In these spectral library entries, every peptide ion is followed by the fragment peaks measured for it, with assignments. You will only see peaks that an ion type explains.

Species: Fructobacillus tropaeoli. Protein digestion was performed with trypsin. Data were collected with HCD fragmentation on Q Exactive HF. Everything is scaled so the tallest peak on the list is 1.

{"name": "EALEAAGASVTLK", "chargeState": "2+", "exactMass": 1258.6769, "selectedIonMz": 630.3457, "peaks": [[84.045, 0.06, "imm(E-H2O)"], [86.097, 1.00, "imm(L/I)"], [102.055, 0.17, "a1"], [129.066, 0.08, "internal AG"], [129.102, 0.06, "y1-H2O"], [147.113, 0.09, "y1"], [173.092, 0.20, "a2"], [183.076, 0.15, "b2-H2O"], [185.129, 0.07, "internal AL"], [200.102, 0.09, "internal AAG"], [201.087, 0.63, "b2"], [215.139, 0.14, "internal TL"], [243.133, 0.31, "internal LE"], [260.197, 0.06, "y2"], [272.124, 0.05, "internal EAA"], [296.160, 0.21, "b3-H2O"], [314.170, 0.26, "b3"], [361.244, 0.18, "y3"], [425.203, 0.11, "b4-H2O"], [618.382, 0.05, "y6"], [675.403, 0.26, "y7"], [746.438, 0.17, "y8"], [817.481, 0.11, "y9"]]}
How sure: 0.99

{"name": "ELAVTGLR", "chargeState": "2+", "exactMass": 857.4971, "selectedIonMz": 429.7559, "peaks": [[72.081, 0.83, "imm(V)"], [84.045, 0.10, "imm(E-H2O)"], [86.097, 0.59, "imm(L/I)"], [102.055, 0.09, "a1"], [143.118, 0.30, "internal AV-CO"], [157.134, 0.03, "internal LA-CO"], [158.092, 0.04, "y1-NH3"], [171.113, 0.11, "internal AV"], [175.119, 0.22, "y1"], [185.129, 0.03, "internal LA"], [201.124, 0.06, "internal VT"], [215.139, 0.73, "a2"], [225.123, 0.10, "b2-H2O"], [243.134, 0.16, "b2"], [271.176, 0.03, "y2-NH3"], [272.159, 0.05, "internal AVT"], [288.203, 0.04, "y2"], [296.160, 0.12, "b3-H2O"], [314.171, 0.05, "b3"], [328.197, 0.04, "y3-NH3"], [345.224, 0.28, "y3"], [446.272, 1.00, "y4"], [545.341, 0.31, "y5"], [616.378, 0.50, "y6"]]}
How sure: 0.99

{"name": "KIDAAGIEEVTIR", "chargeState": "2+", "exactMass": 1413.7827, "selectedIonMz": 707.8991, "peaks": [[72.081, 0.08, "imm(V)"], [84.045, 0.03, "imm(E-H2O)"], [84.081, 1.00, "imm(K-NH3)"], [86.097, 0.50, "imm(L/I)"], [101.108, 0.14, "a1"], [129.113, 0.03, "imm(R)"], [175.119, 0.12, "y1"], [214.191, 0.07, "a2"], [224.176, 0.05, "b2-H2O"], [225.160, 0.03, "b2-NH3"], [242.186, 0.06, "b2"], [300.155, 0.03, "internal IDA"], [357.213, 0.08, "b3"], [389.250, 0.04, "y3"], [400.254, 0.06, "a4"], [428.251, 0.05, "b4"], [471.291, 0.07, "y4-NH3"], [499.284, 0.04, "b5"], [617.358, 0.04, "y5"], [746.408, 0.04, "y6"], [916.499, 0.03, "y8"]]}
How sure: 0.99

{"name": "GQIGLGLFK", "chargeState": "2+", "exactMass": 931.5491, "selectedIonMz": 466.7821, "peaks": [[84.045, 0.11, "imm(Q-NH3)"], [84.081, 0.08, "imm(K-NH3)"], [86.097, 0.58, "imm(L/I)"], [120.081, 0.32, "imm(F)"], [129.102, 0.14, "y1-H2O"], [130.086, 0.07, "y1-NH3"], [143.118, 0.07, "internal IG-CO"], [147.113, 0.16, "y1"], [158.093, 0.07, "a2"], [169.061, 0.56, "b2-NH3"], [171.112, 0.08, "internal IG"], [186.087, 1.00, "b2"], [228.134, 0.12, "internal GLG"], [276.171, 0.05, "y2-H2O"], [294.181, 0.32, "y2"], [341.217, 0.13, "internal IGLG"], [407.266, 0.06, "y3"], [464.286, 0.18, "y4"], [577.371, 0.06, "y5"], [634.391, 0.36, "y6"], [747.475, 0.16, "y7"]]}
How sure: 0.90
Could also be: GQIGLGIFK (prob. 0.05)